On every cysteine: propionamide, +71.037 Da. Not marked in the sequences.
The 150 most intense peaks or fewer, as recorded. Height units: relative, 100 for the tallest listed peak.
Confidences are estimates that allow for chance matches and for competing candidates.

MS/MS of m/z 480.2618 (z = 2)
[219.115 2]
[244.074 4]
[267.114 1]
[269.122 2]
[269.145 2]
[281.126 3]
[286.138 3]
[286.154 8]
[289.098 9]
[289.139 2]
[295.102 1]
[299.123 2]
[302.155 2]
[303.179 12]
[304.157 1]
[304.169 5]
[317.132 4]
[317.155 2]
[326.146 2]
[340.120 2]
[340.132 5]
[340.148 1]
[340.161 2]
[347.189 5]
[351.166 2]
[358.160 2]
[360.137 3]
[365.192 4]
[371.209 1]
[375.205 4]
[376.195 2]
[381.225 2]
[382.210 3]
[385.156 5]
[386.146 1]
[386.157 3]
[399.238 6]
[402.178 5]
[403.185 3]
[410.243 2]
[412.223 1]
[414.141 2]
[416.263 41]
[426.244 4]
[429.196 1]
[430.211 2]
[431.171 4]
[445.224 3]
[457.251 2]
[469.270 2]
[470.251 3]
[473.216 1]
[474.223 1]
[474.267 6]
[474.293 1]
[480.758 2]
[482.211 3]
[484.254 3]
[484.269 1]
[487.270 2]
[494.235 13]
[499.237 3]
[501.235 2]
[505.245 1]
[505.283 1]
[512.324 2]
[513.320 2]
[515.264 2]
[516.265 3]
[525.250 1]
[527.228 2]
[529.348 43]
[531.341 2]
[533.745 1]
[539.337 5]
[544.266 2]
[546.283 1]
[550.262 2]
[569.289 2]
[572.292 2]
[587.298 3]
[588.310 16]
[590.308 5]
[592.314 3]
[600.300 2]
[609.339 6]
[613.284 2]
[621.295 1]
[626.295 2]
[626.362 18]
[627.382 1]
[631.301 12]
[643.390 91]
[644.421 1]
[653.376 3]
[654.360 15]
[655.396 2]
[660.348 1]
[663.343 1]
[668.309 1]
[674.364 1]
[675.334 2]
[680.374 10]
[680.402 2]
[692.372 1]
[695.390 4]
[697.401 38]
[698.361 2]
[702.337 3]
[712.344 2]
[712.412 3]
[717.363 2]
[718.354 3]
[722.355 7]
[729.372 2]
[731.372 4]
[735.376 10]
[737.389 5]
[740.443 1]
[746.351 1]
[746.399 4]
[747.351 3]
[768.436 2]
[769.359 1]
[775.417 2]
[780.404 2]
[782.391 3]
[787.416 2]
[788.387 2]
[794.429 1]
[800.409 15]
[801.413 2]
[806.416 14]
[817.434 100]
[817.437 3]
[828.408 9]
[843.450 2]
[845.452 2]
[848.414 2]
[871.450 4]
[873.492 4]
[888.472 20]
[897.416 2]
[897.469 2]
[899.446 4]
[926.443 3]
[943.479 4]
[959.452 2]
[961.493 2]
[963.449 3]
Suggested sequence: AACNLLQR
Reliability: 99%
Precursor mass error: +7.5 ppm; Matched intensity: 48%; Backbone bonds with an ion: 6 of 7; Taxon: Homo sapiens; Order not fixed by the main ion series: Q7-R8
Explained peaks: 817.434 y6 | 643.390 y5 | 529.348 y4 | 416.263 y3 | 888.472 y7 | 626.362 y5-NH3 | 800.409 y6-NH3 | 303.179 y2 | 289.098 internal-CN | 286.154 y2-NH3 | 399.238 y3-NH3 | 871.450 y7-NH3 | 317.132 b3 | 431.171 b4 | 360.137 internal-ACN | 516.265 a5 | 801.413 y6-NH3 isotope | 512.324 y4-NH3 | 544.266 b5 | 515.264 internal-CNLL | 414.141 b4-NH3 | 289.139 a3 | 299.123 b3-H2O | 527.228 b5-NH3 | 473.216 internal-ACNL

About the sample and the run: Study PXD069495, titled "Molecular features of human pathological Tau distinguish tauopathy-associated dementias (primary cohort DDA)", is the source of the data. Species: Homo sapiens. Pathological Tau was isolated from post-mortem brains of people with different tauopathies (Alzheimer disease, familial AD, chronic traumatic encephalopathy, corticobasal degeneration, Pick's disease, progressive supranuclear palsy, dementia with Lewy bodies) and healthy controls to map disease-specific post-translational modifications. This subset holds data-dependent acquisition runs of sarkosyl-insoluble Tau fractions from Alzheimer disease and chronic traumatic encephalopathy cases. Sample details: material: cerebral cortex; clinical group: chronic traumatic encephalopathy; extract: sarkosyl-insoluble fraction. Digestion was done with trypsin. Instrument for these spectra: timsTOF Pro.